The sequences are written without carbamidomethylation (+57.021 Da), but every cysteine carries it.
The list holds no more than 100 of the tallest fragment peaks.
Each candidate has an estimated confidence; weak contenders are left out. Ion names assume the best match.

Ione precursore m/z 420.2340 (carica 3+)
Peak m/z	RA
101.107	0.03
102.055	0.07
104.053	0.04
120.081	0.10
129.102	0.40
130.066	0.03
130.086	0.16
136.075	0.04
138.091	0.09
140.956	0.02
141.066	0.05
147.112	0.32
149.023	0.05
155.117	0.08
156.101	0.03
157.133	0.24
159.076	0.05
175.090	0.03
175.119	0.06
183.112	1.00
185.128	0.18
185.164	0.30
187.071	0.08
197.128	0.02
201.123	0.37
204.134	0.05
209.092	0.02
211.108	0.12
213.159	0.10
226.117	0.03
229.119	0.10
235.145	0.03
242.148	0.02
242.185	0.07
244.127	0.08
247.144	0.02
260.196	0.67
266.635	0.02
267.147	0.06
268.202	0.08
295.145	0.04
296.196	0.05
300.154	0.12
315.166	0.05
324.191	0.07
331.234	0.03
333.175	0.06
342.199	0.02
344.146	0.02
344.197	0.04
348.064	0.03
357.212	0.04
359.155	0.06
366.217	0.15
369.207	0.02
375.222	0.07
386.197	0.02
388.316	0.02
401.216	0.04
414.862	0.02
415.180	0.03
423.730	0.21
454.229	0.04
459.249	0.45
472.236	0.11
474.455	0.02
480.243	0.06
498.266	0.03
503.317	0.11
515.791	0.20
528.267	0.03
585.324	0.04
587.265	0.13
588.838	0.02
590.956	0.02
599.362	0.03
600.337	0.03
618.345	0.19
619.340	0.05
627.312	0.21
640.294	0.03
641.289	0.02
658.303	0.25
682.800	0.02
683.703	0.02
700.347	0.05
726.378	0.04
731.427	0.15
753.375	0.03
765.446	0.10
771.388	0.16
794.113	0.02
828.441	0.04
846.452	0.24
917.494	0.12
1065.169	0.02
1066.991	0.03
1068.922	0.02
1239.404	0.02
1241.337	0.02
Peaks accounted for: K immonium 101.107; a1 102.055; y1-18 129.102; y1-17 130.086; y1 147.112; internal-LA-28 157.133; internal-AD-28 159.076; internal-LA 185.128; internal-VL-28 185.164; internal-AD 187.071; a2 201.123; b2-18 211.108; internal-VL 213.159; b2 229.119; y2-18 242.185; internal-DK 244.127; y2 260.196; internal-LAD 300.154; b3-18 324.191; b3 342.199; internal-DLD 344.146; y9^3+ 344.197; y3-18 357.212; internal-DKD 359.155; y6^2+ 366.217; y3 375.222; internal-ADLD 415.180; y7^2+ 423.730; y8^2+ 459.249; internal-DLDK 472.236; y4 503.317; y9^2+ 515.791; b5 528.267; y5-18 600.337; y5 618.345; y6 731.427; y7-18 828.441; y7 846.452; y8 917.494
Peptide candidates:
* EVLADLDKDLK (confidence 99%)
Chemical formula: C55H95N13O20; Order not fixed by the main ion series: E1-V2

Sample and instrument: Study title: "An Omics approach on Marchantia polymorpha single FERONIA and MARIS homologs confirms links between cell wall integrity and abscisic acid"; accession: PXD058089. Biological source: Marchantia polymorpha. The proteins had been digested by trypsin. Fragmentation by HCD; spectra measured on Q Exactive Plus.